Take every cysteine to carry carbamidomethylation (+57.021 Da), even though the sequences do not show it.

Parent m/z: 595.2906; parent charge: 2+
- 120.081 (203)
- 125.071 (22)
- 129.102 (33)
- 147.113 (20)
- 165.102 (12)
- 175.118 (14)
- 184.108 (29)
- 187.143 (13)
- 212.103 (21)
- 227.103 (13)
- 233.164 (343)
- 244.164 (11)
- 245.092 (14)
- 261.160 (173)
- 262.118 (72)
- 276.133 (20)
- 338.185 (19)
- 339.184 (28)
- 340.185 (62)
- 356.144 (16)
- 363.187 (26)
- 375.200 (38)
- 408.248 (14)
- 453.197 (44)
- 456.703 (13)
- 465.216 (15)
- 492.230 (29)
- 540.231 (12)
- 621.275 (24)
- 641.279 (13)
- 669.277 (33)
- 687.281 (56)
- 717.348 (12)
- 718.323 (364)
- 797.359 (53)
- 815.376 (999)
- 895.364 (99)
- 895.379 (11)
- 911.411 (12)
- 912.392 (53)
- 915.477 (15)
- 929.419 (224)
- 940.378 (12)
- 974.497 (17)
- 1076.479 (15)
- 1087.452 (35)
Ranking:
1. LFNPPEESEK	0.99
PTMs: none | Calculated monoisotopic mass: 1188.5663 Da | Precursor error: +0.3 ppm | Matched intensity: 84% | Backbone bonds with an ion: 8 of 9 | Measured neutral mass: 1188.567 Da | Stretches of unproven order: S8-E9
Fragment matches: y(7) (815.376); y(6) (718.323); a(2) (233.164); y(8) (929.419); imm F (120.081); b(2) (261.160); int(FN) (262.118); y(7)-H2O (797.359); y(8)-NH3 (912.392); int(PPEE) (453.197); b(3) (375.200); y(1)-H2O (129.102); int(NP-CO) (184.108); y(4) (492.230); y(3) (363.187); y(5) (621.275); int(NP) (212.103); y(1) (147.113); int(PEE) (356.144); y(9) (1076.479); y(8)^2+ (465.216); int(PE) (227.103); y(8)-NH3^2+ (456.703); int(PPEES) (540.231); y(8)-H2O (911.411)

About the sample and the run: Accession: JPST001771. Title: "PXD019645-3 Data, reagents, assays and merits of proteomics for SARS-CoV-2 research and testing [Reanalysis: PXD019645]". The sample: material: cells. enzyme=trypsin. Acquisition instrument: Orbitrap Fusion Lumos.